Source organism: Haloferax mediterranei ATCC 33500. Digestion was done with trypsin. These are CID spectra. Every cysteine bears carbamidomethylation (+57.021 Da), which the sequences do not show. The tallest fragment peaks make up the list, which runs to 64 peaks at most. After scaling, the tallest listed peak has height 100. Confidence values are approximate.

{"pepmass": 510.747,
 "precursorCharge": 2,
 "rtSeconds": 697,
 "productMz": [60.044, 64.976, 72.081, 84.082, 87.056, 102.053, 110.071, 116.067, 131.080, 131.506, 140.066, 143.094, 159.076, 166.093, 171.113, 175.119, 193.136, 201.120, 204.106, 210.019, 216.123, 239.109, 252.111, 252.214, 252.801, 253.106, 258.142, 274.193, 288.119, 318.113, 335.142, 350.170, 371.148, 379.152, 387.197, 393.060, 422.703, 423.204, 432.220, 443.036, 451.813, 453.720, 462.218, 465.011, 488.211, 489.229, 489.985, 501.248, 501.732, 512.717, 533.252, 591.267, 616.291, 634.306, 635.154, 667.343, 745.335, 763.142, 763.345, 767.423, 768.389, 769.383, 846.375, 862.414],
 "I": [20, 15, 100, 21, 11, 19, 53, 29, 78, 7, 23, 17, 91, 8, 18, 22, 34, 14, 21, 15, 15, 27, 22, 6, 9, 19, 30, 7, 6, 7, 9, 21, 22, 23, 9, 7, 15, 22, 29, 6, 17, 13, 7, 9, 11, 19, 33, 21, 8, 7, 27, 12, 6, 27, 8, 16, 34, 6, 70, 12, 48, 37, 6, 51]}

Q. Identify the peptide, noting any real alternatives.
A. SAVETAEGEK (0.99)

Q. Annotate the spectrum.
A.
72.081 immonium V
159.076 b2
131.080 a2
763.345 y7
862.414 y8
745.335 b8
258.142 b3
634.306 y6
533.252 y5
60.044 a1
102.053 immonium E
171.113 internal AV
422.703 y8-18(2+)
462.218 y4
616.291 y6-18

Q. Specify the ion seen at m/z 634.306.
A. The ion at m/z 634.306 is y6, corresponding to the last 6 residues (TAEGEK), charge 1+.

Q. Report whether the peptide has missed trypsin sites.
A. No missed cleavages.

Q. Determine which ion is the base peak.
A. For m/z 72.081, the assignment is immonium V: the immonium ion of valine.